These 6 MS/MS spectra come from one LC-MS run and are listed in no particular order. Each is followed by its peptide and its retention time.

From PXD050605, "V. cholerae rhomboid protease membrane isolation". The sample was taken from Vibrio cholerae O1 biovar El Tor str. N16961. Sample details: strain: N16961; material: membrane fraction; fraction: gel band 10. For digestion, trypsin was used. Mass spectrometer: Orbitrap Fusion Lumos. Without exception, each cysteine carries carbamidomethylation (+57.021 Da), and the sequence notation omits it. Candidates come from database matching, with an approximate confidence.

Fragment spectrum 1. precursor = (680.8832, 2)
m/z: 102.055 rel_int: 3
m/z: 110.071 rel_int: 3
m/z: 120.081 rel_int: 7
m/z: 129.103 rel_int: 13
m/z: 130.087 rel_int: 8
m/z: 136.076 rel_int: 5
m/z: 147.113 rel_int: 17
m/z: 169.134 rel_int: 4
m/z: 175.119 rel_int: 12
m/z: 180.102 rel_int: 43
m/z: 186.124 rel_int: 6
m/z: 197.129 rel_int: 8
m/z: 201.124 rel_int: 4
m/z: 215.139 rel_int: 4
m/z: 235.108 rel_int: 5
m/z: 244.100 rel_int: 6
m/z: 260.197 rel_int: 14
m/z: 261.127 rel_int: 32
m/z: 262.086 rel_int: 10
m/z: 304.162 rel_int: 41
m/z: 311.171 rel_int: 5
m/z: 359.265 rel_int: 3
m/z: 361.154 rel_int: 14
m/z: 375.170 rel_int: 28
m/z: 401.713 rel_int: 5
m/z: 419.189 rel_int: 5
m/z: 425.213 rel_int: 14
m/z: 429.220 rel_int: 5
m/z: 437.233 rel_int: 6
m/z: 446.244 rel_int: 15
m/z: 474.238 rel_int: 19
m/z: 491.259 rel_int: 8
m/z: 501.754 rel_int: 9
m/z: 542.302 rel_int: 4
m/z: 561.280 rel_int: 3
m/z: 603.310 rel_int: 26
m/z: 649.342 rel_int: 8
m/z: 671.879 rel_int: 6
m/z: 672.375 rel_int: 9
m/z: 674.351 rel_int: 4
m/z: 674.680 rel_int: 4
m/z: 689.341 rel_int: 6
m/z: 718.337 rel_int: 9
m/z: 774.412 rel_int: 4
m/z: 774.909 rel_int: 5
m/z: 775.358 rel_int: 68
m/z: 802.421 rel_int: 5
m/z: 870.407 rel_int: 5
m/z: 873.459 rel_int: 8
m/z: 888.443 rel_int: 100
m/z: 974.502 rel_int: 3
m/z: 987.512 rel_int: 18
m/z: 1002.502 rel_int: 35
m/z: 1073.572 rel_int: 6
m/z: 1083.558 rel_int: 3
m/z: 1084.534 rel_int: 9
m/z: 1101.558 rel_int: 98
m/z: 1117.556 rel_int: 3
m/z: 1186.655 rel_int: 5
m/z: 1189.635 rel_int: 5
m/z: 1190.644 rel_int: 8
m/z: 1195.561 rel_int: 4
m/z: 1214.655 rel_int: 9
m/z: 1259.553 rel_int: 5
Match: QRFEQLAEVIK
Estimated confidence: 0.99
Interpreted peaks:
147.113	y1
260.197	y2
359.265	y3
561.280	b4
689.341	b5
802.421	b6
401.713	b6²⁺
873.459	b7
437.233	b7²⁺
1002.502	b8
501.754	b8²⁺
1214.655	b10
129.103	y1-H2O
130.087	y1-NH3
1083.558	b9-H2O
1084.534	b9-NH3
974.502	a8
1186.655	a10
671.879	precursor-H2O²⁺
672.375	precursor-NH3²⁺
102.055	immonium E
120.081	immonium F
Eluted at 20.8 min

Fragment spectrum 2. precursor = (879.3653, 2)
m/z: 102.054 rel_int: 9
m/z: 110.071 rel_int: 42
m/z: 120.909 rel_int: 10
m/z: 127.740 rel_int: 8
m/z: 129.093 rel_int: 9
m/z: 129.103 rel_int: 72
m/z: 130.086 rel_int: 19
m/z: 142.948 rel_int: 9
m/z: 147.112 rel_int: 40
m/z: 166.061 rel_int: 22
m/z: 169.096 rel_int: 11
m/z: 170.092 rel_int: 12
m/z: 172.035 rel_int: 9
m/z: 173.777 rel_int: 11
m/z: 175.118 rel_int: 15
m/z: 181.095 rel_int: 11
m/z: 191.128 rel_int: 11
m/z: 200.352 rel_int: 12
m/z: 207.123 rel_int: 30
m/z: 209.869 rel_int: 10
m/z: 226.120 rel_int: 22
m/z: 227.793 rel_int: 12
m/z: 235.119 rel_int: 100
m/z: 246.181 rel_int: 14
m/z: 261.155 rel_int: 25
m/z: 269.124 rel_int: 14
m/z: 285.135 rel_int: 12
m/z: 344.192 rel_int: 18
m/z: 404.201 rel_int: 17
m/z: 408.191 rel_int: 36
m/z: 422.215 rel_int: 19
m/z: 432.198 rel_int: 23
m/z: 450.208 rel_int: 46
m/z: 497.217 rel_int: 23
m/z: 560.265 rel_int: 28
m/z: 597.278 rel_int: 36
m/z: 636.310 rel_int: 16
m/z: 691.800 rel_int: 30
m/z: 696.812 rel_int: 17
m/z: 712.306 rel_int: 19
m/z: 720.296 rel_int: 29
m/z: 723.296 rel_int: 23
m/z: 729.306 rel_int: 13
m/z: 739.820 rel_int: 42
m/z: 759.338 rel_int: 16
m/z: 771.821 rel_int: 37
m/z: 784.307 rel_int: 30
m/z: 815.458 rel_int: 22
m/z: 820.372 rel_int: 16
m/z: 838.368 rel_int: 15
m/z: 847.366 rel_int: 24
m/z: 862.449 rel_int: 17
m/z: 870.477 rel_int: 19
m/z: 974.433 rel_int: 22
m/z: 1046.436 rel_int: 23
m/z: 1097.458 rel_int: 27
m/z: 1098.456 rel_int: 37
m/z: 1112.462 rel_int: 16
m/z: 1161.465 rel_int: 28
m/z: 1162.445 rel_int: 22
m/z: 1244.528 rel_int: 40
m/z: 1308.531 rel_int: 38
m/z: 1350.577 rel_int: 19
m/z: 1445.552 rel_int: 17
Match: GGTPHFDYVCSEM[+15.9949]NK
Estimated confidence: 0.99
Interpreted peaks:
147.112	y1
261.155	y2
408.191	y3
784.307	y6
1046.436	y8
1161.465	y9
1308.531	y10
723.296	y11²⁺
771.821	y12²⁺
450.208	b5
597.278	b6
712.306	b7
974.433	b9
129.103	y1-H2O
130.086	y1-NH3
344.192	y3-CH4SO
560.265	y5-CH4SO
720.296	y6-CH4SO
1097.458	y9-CH4SO
1244.528	y10-CH4SO
739.820	y12-CH4SO²⁺
432.198	b5-H2O
422.215	a5
847.366	precursor-CH4SO²⁺
497.217	internal-PHFD
102.054	immonium E
110.071	immonium H
Eluted at 16.4 min

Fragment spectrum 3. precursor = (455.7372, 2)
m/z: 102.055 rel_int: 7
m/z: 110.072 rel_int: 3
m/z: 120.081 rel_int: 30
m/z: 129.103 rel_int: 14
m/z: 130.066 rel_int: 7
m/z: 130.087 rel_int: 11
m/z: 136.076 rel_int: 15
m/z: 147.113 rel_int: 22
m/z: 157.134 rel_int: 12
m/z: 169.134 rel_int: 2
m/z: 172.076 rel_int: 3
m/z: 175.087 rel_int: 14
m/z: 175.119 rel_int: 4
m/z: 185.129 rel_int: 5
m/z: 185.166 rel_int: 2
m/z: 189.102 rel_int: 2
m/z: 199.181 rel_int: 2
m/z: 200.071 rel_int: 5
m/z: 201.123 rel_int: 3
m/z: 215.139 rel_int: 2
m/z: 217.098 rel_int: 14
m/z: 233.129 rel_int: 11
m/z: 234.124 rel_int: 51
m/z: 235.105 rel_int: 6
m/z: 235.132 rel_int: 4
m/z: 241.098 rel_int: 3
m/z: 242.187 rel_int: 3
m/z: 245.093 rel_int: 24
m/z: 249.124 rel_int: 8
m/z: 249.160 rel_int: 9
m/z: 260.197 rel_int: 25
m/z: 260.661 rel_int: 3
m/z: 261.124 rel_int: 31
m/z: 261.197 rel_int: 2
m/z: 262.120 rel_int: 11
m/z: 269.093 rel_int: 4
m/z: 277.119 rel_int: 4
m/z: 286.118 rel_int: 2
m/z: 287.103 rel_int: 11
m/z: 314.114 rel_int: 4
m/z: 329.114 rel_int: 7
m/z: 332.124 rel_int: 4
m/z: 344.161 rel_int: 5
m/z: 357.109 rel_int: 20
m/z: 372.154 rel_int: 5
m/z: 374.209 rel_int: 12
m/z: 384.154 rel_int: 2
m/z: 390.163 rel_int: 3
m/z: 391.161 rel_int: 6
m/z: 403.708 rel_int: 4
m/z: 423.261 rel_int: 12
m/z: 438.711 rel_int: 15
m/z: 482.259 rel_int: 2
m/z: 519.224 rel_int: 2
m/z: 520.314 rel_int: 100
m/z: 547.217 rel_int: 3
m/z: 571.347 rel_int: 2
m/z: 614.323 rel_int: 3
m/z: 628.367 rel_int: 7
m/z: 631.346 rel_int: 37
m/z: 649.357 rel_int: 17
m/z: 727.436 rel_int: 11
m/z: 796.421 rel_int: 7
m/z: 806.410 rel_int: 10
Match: NFEPYIK
Estimated confidence: 0.99
Interpreted peaks:
147.113	y1
260.197	y2
423.261	y3
520.314	y4
260.661	y4²⁺
649.357	y5
796.421	y6
262.120	b2
391.161	b3
129.103	y1-H2O
130.087	y1-NH3
242.187	y2-H2O
631.346	y5-H2O
245.093	b2-NH3
234.124	a2
233.129	internal-PY-CO
249.124	internal-FE-CO
261.124	internal-PY
277.119	internal-FE
374.209	internal-PYI
102.055	immonium E
120.081	immonium F
136.076	immonium Y
Eluted at 18.0 min

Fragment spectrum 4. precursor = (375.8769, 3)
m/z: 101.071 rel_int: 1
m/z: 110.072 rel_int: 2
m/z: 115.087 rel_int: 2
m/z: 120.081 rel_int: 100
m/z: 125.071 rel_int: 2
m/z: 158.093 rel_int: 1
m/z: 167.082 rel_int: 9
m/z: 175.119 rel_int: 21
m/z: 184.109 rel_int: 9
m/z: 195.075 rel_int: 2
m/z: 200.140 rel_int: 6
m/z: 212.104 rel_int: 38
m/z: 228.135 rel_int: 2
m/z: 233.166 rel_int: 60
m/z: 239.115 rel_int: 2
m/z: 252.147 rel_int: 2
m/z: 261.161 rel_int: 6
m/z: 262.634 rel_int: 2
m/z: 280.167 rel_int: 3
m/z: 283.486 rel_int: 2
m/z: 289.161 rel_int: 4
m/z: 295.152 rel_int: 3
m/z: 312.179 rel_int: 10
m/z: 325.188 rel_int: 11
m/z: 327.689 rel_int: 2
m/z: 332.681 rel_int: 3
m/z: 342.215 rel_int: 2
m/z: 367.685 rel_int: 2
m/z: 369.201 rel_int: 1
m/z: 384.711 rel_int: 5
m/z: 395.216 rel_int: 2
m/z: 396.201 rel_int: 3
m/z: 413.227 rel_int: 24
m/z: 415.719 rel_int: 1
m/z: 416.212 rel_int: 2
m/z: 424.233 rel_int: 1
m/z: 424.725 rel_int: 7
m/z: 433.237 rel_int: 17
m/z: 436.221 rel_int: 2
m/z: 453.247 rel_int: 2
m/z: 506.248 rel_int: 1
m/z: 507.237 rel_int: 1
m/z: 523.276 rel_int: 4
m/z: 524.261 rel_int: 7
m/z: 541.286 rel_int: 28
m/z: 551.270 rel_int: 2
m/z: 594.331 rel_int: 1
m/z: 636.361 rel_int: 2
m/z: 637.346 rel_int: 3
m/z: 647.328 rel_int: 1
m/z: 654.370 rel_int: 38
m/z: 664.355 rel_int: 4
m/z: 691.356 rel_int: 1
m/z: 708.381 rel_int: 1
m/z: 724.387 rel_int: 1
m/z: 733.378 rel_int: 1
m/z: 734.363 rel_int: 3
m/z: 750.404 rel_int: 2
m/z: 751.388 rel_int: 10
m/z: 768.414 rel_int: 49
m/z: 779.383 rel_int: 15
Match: FLPNLQTHR
Estimated confidence: 0.99
Interpreted peaks:
175.119	y1
312.179	y2
413.227	y3
541.286	y4
654.370	y5
327.689	y5²⁺
768.414	y6
384.711	y6²⁺
433.237	y7²⁺
289.161	y7³⁺
261.161	b2
158.093	y1-NH3
295.152	y2-NH3
395.216	y3-H2O
396.201	y3-NH3
523.276	y4-H2O
524.261	y4-NH3
262.634	y4-NH3²⁺
636.361	y5-H2O
637.346	y5-NH3
750.404	y6-H2O
751.388	y6-NH3
424.233	y7-H2O²⁺
424.725	y7-NH3²⁺
233.166	a2
184.109	internal-PN-CO
200.140	internal-NL-CO
212.104	internal-PN
228.135	internal-NL
239.115	internal-TH
325.188	internal-LPN
453.247	internal-PNLQ
691.356	internal-PNLQTH
101.071	immonium Q
110.072	immonium H
120.081	immonium F
Eluted at 16.3 min

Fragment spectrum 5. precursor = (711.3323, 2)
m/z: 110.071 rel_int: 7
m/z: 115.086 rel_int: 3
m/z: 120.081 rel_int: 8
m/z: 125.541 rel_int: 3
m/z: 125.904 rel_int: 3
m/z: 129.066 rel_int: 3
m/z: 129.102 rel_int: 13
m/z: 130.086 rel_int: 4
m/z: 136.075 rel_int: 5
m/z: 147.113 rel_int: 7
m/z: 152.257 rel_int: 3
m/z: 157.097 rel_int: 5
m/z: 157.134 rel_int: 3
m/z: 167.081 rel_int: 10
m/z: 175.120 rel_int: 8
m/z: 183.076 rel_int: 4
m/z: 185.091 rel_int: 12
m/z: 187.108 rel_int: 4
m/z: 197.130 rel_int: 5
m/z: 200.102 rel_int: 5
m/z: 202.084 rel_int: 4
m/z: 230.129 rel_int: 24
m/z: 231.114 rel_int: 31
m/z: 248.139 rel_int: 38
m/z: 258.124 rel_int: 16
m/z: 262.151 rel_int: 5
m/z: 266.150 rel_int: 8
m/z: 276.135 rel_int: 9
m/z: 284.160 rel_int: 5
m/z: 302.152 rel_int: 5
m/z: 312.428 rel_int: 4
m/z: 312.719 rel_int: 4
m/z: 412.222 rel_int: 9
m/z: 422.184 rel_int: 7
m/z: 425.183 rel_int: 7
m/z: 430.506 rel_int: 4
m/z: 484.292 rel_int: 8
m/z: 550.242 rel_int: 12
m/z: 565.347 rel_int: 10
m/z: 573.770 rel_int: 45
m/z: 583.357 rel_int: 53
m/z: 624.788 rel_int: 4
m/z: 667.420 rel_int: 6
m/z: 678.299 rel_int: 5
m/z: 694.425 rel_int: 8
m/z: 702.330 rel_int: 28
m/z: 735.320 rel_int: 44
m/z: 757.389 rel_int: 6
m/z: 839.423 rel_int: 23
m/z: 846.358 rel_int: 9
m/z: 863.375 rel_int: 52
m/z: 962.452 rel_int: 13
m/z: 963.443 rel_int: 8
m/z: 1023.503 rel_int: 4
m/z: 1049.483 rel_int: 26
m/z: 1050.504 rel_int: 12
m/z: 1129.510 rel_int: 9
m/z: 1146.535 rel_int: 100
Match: QFPSVQGQQCSR
Estimated confidence: 0.99
Interpreted peaks:
175.120	y1
262.151	y2
422.184	y3
550.242	y4
678.299	y5
735.320	y6
863.375	y7
962.452	y8
1049.483	y9
1146.535	y10
573.770	y10²⁺
276.135	b2
846.358	y7-NH3
1129.510	y10-NH3
258.124	b2-H2O
248.139	a2
702.330	precursor-H2O²⁺
157.097	internal-PS-CO
167.081	internal-PS-H2O
185.091	internal-PS
187.108	internal-SV
266.150	internal-PSV-H2O
284.160	internal-PSV
412.222	internal-PSVQ
120.081	immonium F
Eluted at 14.9 min

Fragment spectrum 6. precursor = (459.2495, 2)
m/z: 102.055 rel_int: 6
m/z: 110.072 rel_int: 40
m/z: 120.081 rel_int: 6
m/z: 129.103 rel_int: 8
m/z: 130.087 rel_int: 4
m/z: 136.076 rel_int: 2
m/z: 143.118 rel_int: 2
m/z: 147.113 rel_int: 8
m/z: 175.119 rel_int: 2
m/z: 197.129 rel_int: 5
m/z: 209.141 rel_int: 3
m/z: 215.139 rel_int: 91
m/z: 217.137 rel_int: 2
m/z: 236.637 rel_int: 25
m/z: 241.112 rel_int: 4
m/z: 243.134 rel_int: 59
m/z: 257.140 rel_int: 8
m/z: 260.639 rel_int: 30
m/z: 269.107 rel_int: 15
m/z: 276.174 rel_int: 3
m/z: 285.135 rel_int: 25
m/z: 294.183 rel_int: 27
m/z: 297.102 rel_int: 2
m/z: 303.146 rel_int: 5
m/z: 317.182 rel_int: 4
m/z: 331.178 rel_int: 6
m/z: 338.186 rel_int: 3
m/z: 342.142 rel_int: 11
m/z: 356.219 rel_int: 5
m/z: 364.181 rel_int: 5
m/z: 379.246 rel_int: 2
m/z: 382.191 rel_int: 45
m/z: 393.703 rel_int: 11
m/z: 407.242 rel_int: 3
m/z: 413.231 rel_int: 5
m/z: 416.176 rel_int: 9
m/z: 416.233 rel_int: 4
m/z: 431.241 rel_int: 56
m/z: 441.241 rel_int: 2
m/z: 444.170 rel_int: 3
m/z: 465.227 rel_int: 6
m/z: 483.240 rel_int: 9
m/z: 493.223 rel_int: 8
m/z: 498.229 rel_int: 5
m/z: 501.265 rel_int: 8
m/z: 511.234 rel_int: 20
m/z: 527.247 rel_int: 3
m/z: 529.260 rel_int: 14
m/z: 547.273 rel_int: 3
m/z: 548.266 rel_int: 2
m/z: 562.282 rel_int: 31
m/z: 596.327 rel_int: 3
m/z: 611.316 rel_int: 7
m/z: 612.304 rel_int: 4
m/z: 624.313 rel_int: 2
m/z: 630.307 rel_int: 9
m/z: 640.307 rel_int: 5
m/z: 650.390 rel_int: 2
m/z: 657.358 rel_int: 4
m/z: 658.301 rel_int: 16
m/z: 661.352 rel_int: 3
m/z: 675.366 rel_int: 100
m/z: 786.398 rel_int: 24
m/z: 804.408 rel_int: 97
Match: IELMHFK
Estimated confidence: 0.99
Interpreted peaks:
147.113	y1
294.183	y2
431.241	y3
562.282	y4
675.366	y5
338.186	y5²⁺
804.408	y6
243.134	b2
356.219	b3
624.313	b5
129.103	y1-H2O
130.087	y1-NH3
276.174	y2-H2O
413.231	y3-H2O
786.398	y6-H2O
393.703	y6-H2O²⁺
215.139	a2
596.327	a5
241.112	internal-MH-CO
257.140	internal-HF-CO
269.107	internal-MH
285.135	internal-HF
382.191	internal-LMH
416.176	internal-MHF
511.234	internal-ELMH
529.260	internal-LMHF
102.055	immonium E
110.072	immonium H
120.081	immonium F
Eluted at 18.6 min